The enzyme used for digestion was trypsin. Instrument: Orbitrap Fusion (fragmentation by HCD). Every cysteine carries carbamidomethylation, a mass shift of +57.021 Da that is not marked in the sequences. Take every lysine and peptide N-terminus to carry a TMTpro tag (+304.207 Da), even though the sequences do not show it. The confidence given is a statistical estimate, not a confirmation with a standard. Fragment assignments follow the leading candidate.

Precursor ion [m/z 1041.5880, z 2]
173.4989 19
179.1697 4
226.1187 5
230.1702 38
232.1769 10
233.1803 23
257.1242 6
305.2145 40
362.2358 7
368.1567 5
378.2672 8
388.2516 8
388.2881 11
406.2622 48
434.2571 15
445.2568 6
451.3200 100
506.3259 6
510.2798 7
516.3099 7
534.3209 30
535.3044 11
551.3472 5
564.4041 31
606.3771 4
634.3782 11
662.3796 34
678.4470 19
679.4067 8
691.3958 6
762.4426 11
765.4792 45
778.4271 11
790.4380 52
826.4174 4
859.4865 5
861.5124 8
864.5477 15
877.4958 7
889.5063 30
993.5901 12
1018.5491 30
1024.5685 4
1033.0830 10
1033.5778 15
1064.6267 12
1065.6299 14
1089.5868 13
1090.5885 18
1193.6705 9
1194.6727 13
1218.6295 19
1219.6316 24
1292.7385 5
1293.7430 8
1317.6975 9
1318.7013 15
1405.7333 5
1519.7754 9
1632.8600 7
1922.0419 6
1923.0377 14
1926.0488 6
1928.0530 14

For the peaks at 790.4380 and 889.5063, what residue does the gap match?
Here the gap is 99.0683, a match for valine (V) with its residue mass of 99.0684.

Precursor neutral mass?
2081.161 Da, from (m/z − 1.00728) × 2.

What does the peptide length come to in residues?
13 residues.

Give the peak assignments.
451.32 → y1
564.40 → y2
678.45 → y3
765.48 → y4
864.55 → y5
993.59 → y6
1064.63 → y7
1193.67 → y8
1292.74 → y9
406.26 → b1
534.32 → b2
662.38 → b3
790.44 → b4
889.51 → b5
1018.55 → b6
1089.59 → b7
1218.63 → b8
1317.70 → b9
516.31 → b2-H2O
378.27 → a1
506.33 → a2
634.38 → a3
762.44 → a4
861.51 → a5
1033.08 → precursor-NH3(2+)
257.12 → QQ internal
305.21 → tag ion
1033.58 → precursor-NH3(2+) M+1
1065.63 → y7 M+1
1090.59 → b7 M+1
1219.63 → b8 M+1

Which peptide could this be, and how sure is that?
TQQQVEAEVSNIK
ID confidence: 0.99